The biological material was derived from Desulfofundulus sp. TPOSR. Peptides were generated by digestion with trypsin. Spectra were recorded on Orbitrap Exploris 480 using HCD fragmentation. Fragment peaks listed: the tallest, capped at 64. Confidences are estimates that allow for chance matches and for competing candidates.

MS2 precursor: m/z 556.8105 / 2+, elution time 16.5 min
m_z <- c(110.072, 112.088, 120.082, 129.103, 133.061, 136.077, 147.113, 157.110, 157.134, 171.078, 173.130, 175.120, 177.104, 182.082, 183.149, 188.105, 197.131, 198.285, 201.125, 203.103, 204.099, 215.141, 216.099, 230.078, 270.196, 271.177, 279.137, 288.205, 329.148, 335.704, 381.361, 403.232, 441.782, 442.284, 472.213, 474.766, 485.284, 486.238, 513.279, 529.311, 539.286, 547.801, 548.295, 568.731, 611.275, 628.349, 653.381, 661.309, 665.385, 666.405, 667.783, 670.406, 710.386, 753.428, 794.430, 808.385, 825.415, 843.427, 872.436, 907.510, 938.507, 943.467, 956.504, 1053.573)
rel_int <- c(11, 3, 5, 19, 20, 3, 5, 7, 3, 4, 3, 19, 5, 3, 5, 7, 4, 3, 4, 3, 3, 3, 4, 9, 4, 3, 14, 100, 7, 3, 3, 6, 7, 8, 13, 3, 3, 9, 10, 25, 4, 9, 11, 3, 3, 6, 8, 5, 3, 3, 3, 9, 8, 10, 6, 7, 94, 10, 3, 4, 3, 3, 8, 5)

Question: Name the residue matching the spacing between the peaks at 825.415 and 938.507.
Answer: The difference is 113.092, which corresponds to leucine or isoleucine (L/I), residue mass 113.084.

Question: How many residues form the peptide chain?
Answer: The peptide has 9 residues.

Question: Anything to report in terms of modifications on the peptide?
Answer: No, none to report.

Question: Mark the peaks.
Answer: {"112.088": "imm. R-NH3", "157.110": "y1-H2O", "175.120": "y1", "197.131": "int. PV", "270.196": "b2", "271.177": "y2-NH3", "288.205": "y2", "403.232": "y3", "547.801": "p-H2O++", "548.295": "p-NH3++", "710.386": "b6", "808.385": "b7-NH3", "825.415": "b7", "843.427": "y7", "938.507": "b8", "956.504": "y8"}

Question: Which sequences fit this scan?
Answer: RLPVEDDIR (high, 98%)

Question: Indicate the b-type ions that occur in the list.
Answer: b2, b6, b7 and b8.